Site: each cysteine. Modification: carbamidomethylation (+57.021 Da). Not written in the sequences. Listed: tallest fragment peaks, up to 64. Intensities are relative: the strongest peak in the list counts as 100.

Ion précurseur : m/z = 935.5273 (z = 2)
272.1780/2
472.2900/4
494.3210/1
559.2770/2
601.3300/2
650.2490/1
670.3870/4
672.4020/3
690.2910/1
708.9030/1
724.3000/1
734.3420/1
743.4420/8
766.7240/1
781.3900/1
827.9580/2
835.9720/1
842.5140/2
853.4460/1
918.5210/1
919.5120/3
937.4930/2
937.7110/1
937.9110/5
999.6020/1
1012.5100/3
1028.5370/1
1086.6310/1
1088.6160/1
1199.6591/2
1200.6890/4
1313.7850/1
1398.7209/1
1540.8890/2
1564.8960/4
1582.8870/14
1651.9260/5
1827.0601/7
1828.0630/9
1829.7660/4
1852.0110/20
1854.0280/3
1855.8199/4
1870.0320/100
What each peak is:
472.2900: y4
672.4020: y6 +TV
743.4420: y7 +A
842.5140: y8 +V
999.6020: y9 +R[+0.9840]
1086.6310: y10 +S
1200.6890: y11 +N
1582.8870: y15
670.3870: b7
1028.5370: b10 +NSR[+0.9840]
1564.8960: y15-H2O
1651.9260: y16-H2O
853.4460: b9-H2O
First choice: LSSPATLNSR[+0.9840]VATVSLPR [weak, 40%]
Measured neutral mass: 1869.040 Da

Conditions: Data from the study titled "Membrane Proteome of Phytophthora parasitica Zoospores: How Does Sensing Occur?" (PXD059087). Derived from Phytophthora nicotianae. The sample: material: zoospore flagella membrane fraction; time: zoospore stage; medium: V8 liquid medium, then 2% water agar for 7 days, zoospores released in water; extract: membrane-enriched (Mem-PER), SDS-PAGE gel band in-gel tryptic digest. The proteins underwent trypsin digestion. Acquisition was done on timsTOF Pro.